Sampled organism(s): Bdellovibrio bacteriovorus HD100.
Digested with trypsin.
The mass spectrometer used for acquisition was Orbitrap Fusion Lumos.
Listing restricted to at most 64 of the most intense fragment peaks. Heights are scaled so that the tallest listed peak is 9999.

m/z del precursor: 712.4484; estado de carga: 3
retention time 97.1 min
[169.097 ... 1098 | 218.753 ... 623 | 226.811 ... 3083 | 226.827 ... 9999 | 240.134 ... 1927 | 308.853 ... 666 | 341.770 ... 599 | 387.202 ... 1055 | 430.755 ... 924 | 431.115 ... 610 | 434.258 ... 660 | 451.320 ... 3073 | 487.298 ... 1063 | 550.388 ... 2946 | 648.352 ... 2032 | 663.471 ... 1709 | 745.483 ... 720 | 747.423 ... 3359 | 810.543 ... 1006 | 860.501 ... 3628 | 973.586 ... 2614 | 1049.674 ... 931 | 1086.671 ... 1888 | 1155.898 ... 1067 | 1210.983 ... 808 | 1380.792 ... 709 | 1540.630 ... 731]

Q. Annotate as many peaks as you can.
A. {"451.320": "y1 +K[+304.2071]", "550.388": "y2 +V", "663.471": "y3 +L", "810.543": "y4 +F", "1049.674": "y7 +PAA", "434.258": "b1 +[+304.2071]-E", "648.352": "b3 +VD", "747.423": "b4 +V", "860.501": "b5 +I", "973.586": "b6 +L", "1086.671": "b7 +L", "169.097": "internal-PA", "240.134": "internal-PAA", "387.202": "internal-PAAF"}

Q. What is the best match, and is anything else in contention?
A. {"[+304.2071]-EVDVILLPAAFLVK[+304.2071]": "99%"}

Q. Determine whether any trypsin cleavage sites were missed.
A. The peptide contains none.

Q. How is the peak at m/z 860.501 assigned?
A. m/z 860.501, ion b5, the first 5 residues (EVDVI), charge 1+.

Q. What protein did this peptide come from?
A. Putative amidohydrolase (Bd0943, Q6MPB5), residues 171 to 184.

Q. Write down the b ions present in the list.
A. b1, b3, b4, b5, b6 and b7.